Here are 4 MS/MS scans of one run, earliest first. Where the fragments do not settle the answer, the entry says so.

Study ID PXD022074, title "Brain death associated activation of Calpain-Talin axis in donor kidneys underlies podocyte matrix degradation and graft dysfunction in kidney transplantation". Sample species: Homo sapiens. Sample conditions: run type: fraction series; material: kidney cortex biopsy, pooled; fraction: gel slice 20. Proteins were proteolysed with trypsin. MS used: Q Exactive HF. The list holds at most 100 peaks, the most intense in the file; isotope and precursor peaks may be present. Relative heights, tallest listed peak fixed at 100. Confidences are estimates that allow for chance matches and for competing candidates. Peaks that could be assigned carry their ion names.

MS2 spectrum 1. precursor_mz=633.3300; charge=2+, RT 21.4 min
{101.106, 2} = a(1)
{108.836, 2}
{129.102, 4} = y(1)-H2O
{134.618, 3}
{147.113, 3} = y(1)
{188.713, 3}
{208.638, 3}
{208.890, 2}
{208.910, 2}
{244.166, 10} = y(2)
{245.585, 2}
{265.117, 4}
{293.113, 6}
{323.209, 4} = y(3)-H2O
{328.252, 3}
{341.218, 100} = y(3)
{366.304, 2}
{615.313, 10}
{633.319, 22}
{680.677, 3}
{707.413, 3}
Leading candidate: KQELDSSHPPK, probability 80%

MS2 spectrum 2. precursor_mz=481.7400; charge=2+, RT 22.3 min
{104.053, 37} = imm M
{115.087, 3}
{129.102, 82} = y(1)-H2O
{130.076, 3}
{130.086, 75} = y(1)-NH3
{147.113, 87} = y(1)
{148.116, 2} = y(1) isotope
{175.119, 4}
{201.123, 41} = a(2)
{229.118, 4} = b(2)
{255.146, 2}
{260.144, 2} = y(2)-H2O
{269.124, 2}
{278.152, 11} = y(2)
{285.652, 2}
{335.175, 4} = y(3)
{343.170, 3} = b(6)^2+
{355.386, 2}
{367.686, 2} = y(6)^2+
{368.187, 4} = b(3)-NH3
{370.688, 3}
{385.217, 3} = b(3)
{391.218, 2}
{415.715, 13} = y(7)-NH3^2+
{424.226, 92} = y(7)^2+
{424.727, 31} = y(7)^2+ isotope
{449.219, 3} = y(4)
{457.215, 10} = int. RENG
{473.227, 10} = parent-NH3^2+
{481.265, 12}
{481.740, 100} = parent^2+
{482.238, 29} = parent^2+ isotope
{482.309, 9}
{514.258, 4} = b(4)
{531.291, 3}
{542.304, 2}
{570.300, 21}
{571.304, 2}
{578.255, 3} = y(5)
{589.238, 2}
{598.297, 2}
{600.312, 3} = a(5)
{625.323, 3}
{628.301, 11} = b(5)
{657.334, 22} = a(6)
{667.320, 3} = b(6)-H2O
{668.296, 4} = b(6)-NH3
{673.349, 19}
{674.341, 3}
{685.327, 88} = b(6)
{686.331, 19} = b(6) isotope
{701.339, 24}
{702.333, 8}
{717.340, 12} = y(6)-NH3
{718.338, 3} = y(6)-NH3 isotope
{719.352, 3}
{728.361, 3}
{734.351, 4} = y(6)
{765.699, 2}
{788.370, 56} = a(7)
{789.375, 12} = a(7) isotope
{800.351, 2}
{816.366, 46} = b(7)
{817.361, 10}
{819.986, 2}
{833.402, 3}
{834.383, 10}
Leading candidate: DIRENGMK, probability 99%
Intensity explained: 85%; Cleavages seen: 7 of 7

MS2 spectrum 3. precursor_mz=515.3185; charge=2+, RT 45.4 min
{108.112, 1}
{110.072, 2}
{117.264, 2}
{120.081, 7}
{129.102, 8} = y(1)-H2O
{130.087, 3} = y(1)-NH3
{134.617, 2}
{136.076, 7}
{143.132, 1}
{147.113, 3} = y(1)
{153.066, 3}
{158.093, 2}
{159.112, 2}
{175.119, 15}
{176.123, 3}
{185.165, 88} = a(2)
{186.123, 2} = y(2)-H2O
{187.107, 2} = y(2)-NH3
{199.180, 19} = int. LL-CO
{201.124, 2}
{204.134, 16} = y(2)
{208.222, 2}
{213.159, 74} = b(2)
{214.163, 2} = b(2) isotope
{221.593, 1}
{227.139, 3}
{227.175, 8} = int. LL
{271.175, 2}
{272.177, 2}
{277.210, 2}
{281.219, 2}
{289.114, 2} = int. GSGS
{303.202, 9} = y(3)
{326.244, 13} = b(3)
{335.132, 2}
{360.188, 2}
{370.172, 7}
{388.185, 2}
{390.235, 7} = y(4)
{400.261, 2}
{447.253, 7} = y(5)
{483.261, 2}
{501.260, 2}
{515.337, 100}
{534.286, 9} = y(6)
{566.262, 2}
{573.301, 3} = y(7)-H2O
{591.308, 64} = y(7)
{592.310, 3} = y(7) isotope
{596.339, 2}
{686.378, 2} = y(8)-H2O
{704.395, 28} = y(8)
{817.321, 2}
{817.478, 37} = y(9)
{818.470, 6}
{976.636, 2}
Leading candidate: LVLLGSGSVGK, probability 99%
Intensity explained: 68%; Cleavages seen: 9 of 10

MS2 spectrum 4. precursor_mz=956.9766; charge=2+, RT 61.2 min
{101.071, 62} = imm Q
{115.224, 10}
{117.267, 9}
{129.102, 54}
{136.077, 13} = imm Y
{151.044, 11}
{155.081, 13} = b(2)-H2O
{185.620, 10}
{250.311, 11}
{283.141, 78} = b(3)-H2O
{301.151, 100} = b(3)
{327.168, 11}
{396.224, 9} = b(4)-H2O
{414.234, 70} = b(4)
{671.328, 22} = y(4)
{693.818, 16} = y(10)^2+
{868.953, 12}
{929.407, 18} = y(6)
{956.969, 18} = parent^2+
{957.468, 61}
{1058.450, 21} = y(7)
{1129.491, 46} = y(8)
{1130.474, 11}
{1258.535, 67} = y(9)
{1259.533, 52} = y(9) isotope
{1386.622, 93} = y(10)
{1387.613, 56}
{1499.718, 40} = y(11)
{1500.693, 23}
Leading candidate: ATQLLKEAEEEFWYR, probability 99%
Intensity explained: 72%; Cleavages seen: 8 of 14